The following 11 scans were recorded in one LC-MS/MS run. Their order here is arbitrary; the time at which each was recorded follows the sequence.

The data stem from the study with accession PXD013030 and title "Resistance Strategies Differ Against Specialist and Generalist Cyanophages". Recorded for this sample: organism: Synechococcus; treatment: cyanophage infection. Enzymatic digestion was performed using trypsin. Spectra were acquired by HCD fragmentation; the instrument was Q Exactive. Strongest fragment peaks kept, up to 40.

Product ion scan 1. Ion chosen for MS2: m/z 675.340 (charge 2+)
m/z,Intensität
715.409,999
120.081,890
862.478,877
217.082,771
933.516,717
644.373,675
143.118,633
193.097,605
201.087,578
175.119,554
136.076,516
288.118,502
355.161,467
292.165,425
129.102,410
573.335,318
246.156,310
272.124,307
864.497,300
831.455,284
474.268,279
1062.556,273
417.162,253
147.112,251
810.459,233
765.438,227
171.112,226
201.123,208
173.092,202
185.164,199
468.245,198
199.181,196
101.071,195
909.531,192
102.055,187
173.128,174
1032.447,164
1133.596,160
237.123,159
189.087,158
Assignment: TDAEAFAAVVEAR (near certain)
Marked peaks: y7 at 715.409, immonium F at 120.081, y8 at 862.478, b2 at 217.082, y9 at 933.516, y6 at 644.373, int AV-CO at 143.118, int AE at 201.087, y1 at 175.119, b3 at 288.118, y5 at 573.335, y2 at 246.156, int AEA at 272.124, y4 at 474.268, y10 at 1062.556, b4 at 417.162, int AV at 171.112, int AE-CO at 173.092, immonium E at 102.055, y11 at 1133.596, a2 at 189.087
RT (min): 154.2

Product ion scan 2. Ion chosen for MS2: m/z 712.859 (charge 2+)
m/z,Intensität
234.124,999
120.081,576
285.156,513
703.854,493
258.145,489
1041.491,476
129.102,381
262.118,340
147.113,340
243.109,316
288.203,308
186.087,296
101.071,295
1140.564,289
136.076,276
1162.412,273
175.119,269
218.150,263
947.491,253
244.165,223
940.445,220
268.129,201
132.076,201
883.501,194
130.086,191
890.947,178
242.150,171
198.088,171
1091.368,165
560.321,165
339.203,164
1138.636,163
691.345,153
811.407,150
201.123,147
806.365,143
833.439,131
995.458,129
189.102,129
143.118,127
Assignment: QGVVTEEMAYVAK (near certain)
Marked peaks: b3 at 285.156, precursor-H2O^2 at 703.854, y9 at 1041.491, y1-H2O at 129.102, y1 at 147.113, b2 at 186.087, a1 at 101.071, y10 at 1140.564, immonium Y at 136.076, y2 at 218.150, y8 at 940.445, b3-NH3 at 268.129, y1-NH3 at 130.086, y7 at 811.407, y2-NH3 at 201.123
RT (min): 132.0

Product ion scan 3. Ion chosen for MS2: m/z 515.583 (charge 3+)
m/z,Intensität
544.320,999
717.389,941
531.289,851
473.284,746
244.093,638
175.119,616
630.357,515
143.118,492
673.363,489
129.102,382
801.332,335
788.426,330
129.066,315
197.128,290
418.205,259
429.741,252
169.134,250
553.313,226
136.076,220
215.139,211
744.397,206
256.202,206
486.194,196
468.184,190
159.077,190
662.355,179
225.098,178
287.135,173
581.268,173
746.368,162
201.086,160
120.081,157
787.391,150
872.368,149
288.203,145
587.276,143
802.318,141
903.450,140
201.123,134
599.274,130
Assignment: SHSSSISDAEAGQIR (near certain)
Marked peaks: y5 at 544.320, y4 at 473.284, y1 at 175.119, y6 at 673.363, b8 at 801.332, y7 at 744.397, b5 at 486.194, b5-H2O at 468.184, b2 at 225.098, b6-H2O at 581.268, b9 at 872.368, y2 at 288.203, b6 at 599.274
RT (min): 70.5

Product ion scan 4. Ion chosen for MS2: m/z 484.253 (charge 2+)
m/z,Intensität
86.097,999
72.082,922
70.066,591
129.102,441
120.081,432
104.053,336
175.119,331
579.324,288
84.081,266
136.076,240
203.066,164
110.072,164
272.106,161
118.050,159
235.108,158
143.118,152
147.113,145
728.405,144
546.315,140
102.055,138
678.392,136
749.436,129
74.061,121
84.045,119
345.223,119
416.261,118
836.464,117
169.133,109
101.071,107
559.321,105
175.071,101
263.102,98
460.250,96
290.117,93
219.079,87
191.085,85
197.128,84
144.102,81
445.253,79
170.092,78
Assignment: MSAVYALGR (very likely)
Marked peaks: immonium L/I at 86.097, immonium V at 72.082, immonium M at 104.053, y1 at 175.119, y5 at 579.324, immonium Y at 136.076, b3-H2O at 272.106, int YA at 235.108, y6 at 678.392, y7 at 749.436, y3 at 345.223, y4 at 416.261, y8 at 836.464, b3 at 290.117, b2 at 219.079, a2 at 191.085
RT (min): 108.8

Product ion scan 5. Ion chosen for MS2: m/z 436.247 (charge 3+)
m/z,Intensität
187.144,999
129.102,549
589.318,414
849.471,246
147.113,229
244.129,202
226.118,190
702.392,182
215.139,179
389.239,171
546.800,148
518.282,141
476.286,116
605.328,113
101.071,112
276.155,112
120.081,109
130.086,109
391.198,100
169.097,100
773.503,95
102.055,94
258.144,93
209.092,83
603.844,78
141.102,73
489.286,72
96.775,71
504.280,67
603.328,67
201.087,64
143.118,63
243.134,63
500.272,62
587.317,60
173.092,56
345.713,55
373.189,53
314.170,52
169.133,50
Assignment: TLDKFIAELEK (near certain)
Marked peaks: a2 at 187.144, y1-H2O at 129.102, y5 at 589.318, y7 at 849.471, y1 at 147.113, int DK at 244.129, b2 at 215.139, y3 at 389.239, y9^2 at 546.800, y4 at 518.282, b5 at 605.328, y2 at 276.155, immonium F at 120.081, y1-NH3 at 130.086, int DKF at 391.198, immonium E at 102.055, y2-H2O at 258.144, y8^2 at 489.286, int LDKF at 504.280, int AE at 201.087, int EL at 243.134, y4-H2O at 500.272, b5-H2O at 587.317, int AE-CO at 173.092, int IAE at 314.170
RT (min): 171.1

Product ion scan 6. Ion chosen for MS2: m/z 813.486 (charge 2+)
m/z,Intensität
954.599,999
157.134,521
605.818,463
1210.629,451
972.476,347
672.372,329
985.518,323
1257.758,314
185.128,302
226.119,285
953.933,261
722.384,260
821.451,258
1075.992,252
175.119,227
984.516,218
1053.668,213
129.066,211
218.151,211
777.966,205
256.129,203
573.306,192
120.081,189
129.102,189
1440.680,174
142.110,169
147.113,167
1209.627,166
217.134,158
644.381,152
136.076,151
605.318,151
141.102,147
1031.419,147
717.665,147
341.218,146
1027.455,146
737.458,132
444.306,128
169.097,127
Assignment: APSLGFVPLKGDILAK (near certain)
Marked peaks: y9 at 954.599, b7 at 672.372, y12 at 1257.758, y10 at 1053.668, y2 at 218.151, y15^2 at 777.966, b3 at 256.129, b6 at 573.306, immonium F at 120.081, y1-H2O at 129.102, y1 at 147.113, a7 at 644.381, a2 at 141.102, b2 at 169.097
Apparently also in the isolation window: AIDDPQYVYDAVVR, charge 2, m/z 812.40; its peaks: y1 at 175.119, b2 at 185.128, y6 at 722.384, y7 at 821.451, y8 at 984.516, y10 at 1209.627
RT (min): 171.0

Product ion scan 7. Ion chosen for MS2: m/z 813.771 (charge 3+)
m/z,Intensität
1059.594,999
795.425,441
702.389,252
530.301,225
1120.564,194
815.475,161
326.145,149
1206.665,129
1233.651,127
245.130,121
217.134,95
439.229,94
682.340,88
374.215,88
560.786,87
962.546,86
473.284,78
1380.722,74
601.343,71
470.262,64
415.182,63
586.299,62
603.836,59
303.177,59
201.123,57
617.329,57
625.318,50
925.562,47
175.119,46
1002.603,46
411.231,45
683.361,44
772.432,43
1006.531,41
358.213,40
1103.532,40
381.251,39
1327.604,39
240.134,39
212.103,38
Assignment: IGEDPLGIPNNLFPFITQVAAGR (near certain)
Marked peaks: y10 at 1059.594, b8 at 795.425, y7 at 702.389, y10^2 at 530.301, b11 at 1120.564, y8 at 815.475, int PNN at 326.145, y11 at 1206.665, b12 at 1233.651, int FP at 245.130, int FP-CO at 217.134, int IPNN at 439.229, b7 at 682.340, y4 at 374.215, y9 at 962.546, y5 at 473.284, b13 at 1380.722, y6 at 601.343, b4 at 415.182, int PNNLF at 586.299, y11^2 at 603.836, y3 at 303.177, b6 at 625.318, y1 at 175.119, b10 at 1006.531, int LFP at 358.213, b11-NH3 at 1103.532, int PLGI at 381.251, int PN at 212.103
RT (min): 225.9

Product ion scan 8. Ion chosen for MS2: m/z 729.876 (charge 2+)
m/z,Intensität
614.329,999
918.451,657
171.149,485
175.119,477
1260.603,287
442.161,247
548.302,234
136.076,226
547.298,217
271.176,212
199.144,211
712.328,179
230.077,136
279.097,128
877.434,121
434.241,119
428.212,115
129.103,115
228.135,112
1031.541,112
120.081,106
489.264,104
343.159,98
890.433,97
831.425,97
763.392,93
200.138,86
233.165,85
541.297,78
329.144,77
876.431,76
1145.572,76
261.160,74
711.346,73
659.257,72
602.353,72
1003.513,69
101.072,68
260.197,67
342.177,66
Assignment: VVDNISNDINDLK (near certain)
Marked peaks: y8 at 918.451, a2 at 171.149, y11 at 1260.603, b2 at 199.144, b4 at 428.212, y1-H2O at 129.103, y9 at 1031.541, y4 at 489.264, int DNI at 343.159, y7 at 831.425, b5 at 541.297, int VDN at 329.144, y10 at 1145.572, y5 at 602.353, y2 at 260.197
RT (min): 140.1

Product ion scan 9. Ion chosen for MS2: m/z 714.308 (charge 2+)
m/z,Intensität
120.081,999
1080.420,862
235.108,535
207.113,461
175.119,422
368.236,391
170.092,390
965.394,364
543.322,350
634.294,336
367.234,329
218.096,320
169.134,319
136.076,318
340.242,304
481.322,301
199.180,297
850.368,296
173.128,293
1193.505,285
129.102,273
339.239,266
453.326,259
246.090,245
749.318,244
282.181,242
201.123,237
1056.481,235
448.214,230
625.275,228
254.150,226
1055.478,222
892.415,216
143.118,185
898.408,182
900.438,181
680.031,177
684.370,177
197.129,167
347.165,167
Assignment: FSIDDTDWTGDR (near certain)
Marked peaks: immonium F at 120.081, y9 at 1080.420, b2 at 235.108, a2 at 207.113, y1 at 175.119, y8 at 965.394, y5 at 634.294, y7 at 850.368, int SI-CO at 173.128, y10 at 1193.505, y6 at 749.318, int SI at 201.123, y4 at 448.214, y3 at 347.165
RT (min): 153.6

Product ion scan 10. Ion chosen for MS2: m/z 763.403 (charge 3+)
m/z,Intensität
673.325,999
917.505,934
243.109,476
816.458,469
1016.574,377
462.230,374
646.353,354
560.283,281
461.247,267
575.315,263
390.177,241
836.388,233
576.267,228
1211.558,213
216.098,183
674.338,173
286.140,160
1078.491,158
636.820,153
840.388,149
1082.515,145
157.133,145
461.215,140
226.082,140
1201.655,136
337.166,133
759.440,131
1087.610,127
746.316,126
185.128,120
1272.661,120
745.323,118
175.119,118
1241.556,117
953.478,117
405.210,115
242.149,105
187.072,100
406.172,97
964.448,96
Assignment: NQFAVLTNGAANAVTGIALGGSNK (near certain)
Marked peaks: y10 at 917.505, b2 at 243.109, y9 at 816.458, y11 at 1016.574, y5 at 462.230, y7 at 646.353, b5 at 560.283, y6 at 575.315, b3 at 390.177, int TN at 216.098, int IA-CO at 157.133, b4 at 461.215, b2-NH3 at 226.082, y13 at 1201.655, y8 at 759.440, y12 at 1087.610, int IA at 185.128, y4 at 405.210, int GIA at 242.149
RT (min): 204.4

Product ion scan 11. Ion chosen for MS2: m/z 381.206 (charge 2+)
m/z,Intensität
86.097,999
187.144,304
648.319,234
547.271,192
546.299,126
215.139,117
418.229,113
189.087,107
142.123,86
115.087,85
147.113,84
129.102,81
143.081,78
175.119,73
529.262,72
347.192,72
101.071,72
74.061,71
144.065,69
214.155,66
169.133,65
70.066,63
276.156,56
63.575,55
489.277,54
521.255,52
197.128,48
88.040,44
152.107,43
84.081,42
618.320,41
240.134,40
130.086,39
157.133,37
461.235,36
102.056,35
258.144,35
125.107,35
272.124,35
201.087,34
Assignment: LTEAAEK (near certain)
Marked peaks: immonium L/I at 86.097, a2 at 187.144, y6 at 648.319, y5 at 547.271, b2 at 215.139, y4 at 418.229, int AA-CO at 115.087, y1 at 147.113, y1-H2O at 129.102, int AA at 143.081, y5-H2O at 529.262, y3 at 347.192, immonium T at 74.061, y2 at 276.156, b2-H2O at 197.128, immonium K-NH3 at 84.081, y1-NH3 at 130.086, immonium E at 102.056, y2-H2O at 258.144, int EAA at 272.124, int EA at 201.087
RT (min): 42.5